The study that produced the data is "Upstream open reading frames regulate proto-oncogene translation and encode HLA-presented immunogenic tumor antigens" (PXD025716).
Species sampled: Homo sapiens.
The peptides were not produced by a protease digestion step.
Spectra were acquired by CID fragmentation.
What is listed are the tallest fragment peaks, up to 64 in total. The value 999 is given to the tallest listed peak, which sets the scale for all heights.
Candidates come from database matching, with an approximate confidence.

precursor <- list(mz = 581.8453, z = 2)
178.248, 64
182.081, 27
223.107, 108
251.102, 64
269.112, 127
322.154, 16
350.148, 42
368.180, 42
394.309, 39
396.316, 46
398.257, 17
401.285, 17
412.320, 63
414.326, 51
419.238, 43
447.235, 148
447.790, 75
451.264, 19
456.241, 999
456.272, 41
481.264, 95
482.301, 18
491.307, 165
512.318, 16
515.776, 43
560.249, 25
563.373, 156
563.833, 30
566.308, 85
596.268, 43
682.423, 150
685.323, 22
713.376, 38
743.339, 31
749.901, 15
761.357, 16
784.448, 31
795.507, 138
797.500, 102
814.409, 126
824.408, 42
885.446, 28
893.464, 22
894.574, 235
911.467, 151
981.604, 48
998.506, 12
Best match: REILGIIVSY
Certainty: confident
Could also be: none
Modified residues: none | Formula: C54H91N13O15 | Calculated monoisotopic mass: 1161.6758 Da | Mass error: +0.2 ppm | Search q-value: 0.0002 | Species: Homo sapiens | Residues the ladder does not order: R1-L4, G5-I6
What each peak is: 182.081 y1, 251.102 y2-H2O, 269.112 y2, 368.180 y3, 398.257 b7 2+, 447.790 b8 2+, 481.264 y4, 482.301 b9-H2O 2+, 491.307 b9 2+, 512.318 b4, 682.423 b6, 795.507 b7, 894.574 b8, 981.604 b9
Likely also present: SYPTFFPRF (2+, m/z 581.29): 419.238 y3, 566.308 y4, 596.268 b5, 713.376 y5, 743.339 b6